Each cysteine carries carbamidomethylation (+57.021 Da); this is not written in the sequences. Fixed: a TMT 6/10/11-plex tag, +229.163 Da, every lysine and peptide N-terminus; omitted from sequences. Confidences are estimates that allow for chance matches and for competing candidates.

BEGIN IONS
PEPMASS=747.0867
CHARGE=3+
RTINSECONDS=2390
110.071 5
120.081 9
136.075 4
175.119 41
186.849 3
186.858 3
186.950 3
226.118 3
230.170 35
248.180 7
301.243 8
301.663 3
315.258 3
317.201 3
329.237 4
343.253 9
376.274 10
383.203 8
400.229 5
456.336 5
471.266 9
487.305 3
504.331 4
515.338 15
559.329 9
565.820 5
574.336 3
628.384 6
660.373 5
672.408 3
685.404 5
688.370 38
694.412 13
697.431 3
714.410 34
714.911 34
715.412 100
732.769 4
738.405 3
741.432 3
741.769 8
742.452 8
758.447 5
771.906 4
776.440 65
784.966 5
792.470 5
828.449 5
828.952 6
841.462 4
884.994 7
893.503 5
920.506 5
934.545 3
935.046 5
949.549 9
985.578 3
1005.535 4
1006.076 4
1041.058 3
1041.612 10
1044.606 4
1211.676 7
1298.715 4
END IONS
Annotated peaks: 120.081 [imm. F], 175.119 [y(1)], 230.170 [intact tag], 317.201 [b(1)], 383.203 [y(3)-NH3], 400.229 [y(3)], 471.266 [y(4)], 559.329 [b(3)], 660.373 [a(4)], 688.370 [b(4)], 697.431 [y(6)], 771.906 [b(12)++], 776.440 [y(14)++], 828.449 [b(13)++], 828.952 [b(13)++ isotope], 884.994 [b(14)++], 920.506 [b(15)++], 1298.715 [y(12)]
Candidates: {"SLEEPRPGNSFVLLAPQR": "confident, 99%"}
Modified residues: only the fixed ones; Precursor mass error: +2.6 ppm; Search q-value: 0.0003; Precursor neutral mass: 2238.238 Da

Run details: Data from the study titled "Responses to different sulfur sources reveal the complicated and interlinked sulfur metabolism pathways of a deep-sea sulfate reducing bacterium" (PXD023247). The sample material stems from Oceanidesulfovibrio marinus. Peptides were generated by digestion with trypsin. Mass spectrometer Q Exactive Plus, fragmentation HCD.